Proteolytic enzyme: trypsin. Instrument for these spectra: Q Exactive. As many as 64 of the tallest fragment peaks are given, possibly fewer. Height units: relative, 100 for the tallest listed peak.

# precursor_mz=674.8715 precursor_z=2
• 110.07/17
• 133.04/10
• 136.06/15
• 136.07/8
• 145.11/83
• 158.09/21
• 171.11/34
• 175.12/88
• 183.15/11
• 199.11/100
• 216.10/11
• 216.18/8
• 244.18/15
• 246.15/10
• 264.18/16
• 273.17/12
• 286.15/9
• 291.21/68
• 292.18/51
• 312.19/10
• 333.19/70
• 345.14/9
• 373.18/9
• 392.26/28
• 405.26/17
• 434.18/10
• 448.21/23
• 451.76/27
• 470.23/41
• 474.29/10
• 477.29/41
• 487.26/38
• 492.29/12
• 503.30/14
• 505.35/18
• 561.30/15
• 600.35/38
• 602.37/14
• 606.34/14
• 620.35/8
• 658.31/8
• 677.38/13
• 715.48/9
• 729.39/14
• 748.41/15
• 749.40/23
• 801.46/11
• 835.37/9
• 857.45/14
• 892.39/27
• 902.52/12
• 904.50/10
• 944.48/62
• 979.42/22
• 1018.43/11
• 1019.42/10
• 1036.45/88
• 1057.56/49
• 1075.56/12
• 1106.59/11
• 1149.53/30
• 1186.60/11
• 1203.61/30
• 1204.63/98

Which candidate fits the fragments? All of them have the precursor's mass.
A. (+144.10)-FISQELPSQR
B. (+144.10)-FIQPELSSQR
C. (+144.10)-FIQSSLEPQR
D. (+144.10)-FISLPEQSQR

A

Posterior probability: 99%
Assigned peaks: y1 = 175.12, whole tag = 145.11, y8 = 944.48, b1 = 292.18, y9 = 1057.56, y4-NH3 = 470.23, y5 = 600.35, y4 = 487.26, b5 = 749.40, y1-NH3 = 158.09, b2 = 405.26, a1 = 264.18, y7 = 857.45, y6 = 729.39, b3 = 492.29, b3-H2O = 474.29, internal SQE = 345.14, y2-NH3 = 286.15, y3-NH3 = 373.18, b4 = 620.35